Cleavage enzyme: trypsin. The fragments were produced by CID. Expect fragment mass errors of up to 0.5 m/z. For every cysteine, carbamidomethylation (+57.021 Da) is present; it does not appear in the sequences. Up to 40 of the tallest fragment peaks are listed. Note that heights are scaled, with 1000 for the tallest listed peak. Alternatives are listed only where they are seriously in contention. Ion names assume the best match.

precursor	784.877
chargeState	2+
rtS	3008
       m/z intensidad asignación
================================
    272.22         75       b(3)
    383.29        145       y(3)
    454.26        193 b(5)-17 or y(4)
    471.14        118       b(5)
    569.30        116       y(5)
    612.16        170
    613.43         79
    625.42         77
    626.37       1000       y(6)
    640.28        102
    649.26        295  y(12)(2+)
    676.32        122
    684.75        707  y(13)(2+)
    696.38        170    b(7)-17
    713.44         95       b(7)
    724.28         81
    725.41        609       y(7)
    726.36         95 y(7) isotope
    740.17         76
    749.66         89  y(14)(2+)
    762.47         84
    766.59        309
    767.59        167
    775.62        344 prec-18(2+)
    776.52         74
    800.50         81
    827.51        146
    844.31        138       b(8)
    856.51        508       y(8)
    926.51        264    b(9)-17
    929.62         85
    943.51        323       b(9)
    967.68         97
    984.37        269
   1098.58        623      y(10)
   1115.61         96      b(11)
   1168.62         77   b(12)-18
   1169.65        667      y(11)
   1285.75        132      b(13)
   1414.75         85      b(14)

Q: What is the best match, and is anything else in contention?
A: AEAQANQMVGDAVEK[Label:13C(6)15N(2)]
Certainty: 0.99